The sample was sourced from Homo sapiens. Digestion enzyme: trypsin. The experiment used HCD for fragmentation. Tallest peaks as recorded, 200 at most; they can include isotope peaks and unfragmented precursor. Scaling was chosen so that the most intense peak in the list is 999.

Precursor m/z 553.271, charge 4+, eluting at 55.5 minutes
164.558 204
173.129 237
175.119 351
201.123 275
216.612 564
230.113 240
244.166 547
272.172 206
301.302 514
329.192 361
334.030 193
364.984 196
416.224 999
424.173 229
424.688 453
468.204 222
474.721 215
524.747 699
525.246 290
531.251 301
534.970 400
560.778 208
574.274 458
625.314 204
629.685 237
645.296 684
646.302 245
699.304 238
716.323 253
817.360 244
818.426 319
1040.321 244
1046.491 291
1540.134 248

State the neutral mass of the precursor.
The value is 2209.055 Da, the product of (m/z − 1.00728) and 4.

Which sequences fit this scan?
ISPFHEHAEVVFTANDSGPR (prob. 99%)

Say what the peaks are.
173.129  a2
175.119  y1
201.123  b2
272.172  y2
329.192  y3
416.224  y4
524.747  b9(2+)
525.246  b9(2+) M+1
531.251  y5
574.274  b10(2+)
645.296  y6
646.302  y6 M+1
699.304  y7-NH3
716.323  y7
1046.491  y10-NH3

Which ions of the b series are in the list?
b2, b9 and b10.